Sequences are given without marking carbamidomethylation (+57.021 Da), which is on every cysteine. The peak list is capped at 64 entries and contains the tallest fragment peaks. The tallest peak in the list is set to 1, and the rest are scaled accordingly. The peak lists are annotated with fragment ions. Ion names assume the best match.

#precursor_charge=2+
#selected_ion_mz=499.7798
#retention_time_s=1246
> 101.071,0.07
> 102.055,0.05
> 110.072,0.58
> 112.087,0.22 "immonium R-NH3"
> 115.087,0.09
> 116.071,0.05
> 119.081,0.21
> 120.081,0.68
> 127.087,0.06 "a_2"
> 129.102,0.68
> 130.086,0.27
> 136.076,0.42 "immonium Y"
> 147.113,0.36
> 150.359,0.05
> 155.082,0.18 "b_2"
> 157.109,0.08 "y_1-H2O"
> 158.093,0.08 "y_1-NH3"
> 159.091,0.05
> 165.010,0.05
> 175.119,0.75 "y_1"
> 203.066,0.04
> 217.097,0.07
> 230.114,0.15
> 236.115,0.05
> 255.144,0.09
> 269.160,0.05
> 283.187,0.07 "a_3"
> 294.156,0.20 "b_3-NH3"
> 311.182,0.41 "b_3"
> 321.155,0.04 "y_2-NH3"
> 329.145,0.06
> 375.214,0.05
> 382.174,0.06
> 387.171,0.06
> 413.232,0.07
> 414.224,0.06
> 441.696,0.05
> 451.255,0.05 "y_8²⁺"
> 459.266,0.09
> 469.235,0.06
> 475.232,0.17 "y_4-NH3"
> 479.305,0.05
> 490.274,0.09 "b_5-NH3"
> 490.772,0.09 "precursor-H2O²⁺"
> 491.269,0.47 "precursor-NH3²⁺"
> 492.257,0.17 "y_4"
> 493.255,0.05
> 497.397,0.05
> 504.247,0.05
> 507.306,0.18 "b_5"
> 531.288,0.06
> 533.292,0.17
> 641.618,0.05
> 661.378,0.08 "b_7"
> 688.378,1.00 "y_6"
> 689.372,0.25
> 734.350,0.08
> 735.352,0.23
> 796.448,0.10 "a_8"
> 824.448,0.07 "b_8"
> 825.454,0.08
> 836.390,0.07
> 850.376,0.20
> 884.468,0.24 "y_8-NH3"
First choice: PGRPVPGYR
Certainty: 0.99
Also possible: nothing close
Theoretical neutral mass: 997.5457 Da
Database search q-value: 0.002
Taxon: Homo sapiens
Residues the ladder does not order: P4-V5, P6-G7

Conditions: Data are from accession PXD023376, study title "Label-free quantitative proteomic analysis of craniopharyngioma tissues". Sampled organism(s): Homo sapiens. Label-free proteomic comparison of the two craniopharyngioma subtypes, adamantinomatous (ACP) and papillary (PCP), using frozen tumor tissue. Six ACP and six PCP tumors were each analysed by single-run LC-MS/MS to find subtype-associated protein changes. Experimental condition: material: tumor tissue; clinical group: adamantinomatous craniopharyngioma. The enzyme used for digestion was trypsin. Setup: Q Exactive Plus, HCD.